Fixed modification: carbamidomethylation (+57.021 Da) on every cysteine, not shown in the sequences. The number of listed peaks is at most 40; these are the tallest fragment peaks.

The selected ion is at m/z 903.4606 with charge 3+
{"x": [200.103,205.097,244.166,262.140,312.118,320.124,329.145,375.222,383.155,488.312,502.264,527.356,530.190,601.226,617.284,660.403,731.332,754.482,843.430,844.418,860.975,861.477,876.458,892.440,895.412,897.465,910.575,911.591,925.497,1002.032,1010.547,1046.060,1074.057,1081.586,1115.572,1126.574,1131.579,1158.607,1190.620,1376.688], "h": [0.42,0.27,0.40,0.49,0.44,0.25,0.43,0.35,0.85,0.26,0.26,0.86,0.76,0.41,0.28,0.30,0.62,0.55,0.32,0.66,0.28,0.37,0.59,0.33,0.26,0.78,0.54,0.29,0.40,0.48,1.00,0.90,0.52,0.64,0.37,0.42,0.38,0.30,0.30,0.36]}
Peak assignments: b2 at 200.103, y2 at 262.140, b3-NH3 at 312.118, b3 at 329.145, y3 at 375.222, b4-NH3 at 383.155, y4 at 488.312, b5-NH3 at 530.190, b6-NH3 at 601.226, y6 at 660.403, y16++ at 860.975, y16++ 13C at 861.477, parent-H2O+++ at 897.465, y17++ at 925.497, y19-NH3++ at 1002.032, y19++ at 1010.547, y20++ at 1046.060, y21++ at 1081.586, y23++ at 1190.620
Candidates, best first:
1. QAEAM[Oxidation]AAGIEGVNHNQANLLTALIDK (prob. 90%)
PTMs: oxidation on M5
Chemical formula: C114H190N34O40S
Calculated monoisotopic mass: 2707.3599 Da
Precursor error: +0.0 ppm
Matched intensity: 53%
Bond coverage: 11 of 25
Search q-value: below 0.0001
Protein: EF-hand domain-containing protein (Esi_0000_0293, D8LB75)
Observed mass: 2707.360 Da
Order not shown by the fragments: Q1-A2, A4-M5, G8-I9, G11-L20, T21-A22, D25-K26

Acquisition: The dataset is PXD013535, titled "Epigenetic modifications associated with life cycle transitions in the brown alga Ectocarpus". The sample was obtained from Ectocarpus siliculosus. Sample conditions: strain: Ec32; material: histones from isolated nuclei; extract: acid-extracted histones, SDS-PAGE gel band, protease digest. The peptides result from digestion with trypsin. Run on Q Exactive HF-X, fragmented with HCD.